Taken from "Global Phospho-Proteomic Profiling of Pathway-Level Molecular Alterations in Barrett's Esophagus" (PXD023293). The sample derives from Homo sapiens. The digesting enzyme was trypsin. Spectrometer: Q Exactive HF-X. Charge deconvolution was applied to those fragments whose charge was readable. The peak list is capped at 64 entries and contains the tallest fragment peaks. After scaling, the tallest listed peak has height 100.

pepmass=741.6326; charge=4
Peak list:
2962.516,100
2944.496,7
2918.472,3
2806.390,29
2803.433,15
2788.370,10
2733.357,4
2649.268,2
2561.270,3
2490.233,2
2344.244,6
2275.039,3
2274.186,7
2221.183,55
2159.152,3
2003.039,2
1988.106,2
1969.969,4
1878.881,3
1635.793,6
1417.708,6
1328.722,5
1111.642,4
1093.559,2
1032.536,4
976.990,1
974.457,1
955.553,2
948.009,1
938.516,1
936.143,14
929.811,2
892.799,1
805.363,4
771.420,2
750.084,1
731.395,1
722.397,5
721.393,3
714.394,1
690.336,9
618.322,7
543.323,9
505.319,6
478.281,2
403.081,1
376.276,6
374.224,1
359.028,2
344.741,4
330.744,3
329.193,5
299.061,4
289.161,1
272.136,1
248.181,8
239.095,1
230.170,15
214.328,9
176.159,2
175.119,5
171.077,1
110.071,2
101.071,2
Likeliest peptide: (tmt)-TK(tmt)PQGDQDTGK(tmt)EADDGC(cam)ALGGR - probable, 90%
Mods: a TMT 6/10/11-plex tag on the N-terminus, a TMT 6/10/11-plex tag on K2, a TMT 6/10/11-plex tag on K11 and carbamidomethylation on C17
Elemental formula: C113[13C]12H206N33[15N]3O44S
Monoisotopic mass: 2962.5023 Da
Precursor mass error: -0.3 ppm
Cleavages seen: 7 of 21
Protein: Pentatricopeptide repeat-containing protein 1, mitochondrial (PTCD1, O75127)
Organism: Homo sapiens
Observed mass: 2962.501 Da
Identified fragments: 101.071 imm Q; 175.119 y1; 230.170 cleaved tag; 272.136 y3-NH3; 289.161 y3; 344.741 b2^2; 543.323 b6^2; 690.336 y7; 805.363 y8; 1328.722 b8; 1635.793 y14; 1878.881 y16; 2159.152 b14; 2274.186 b15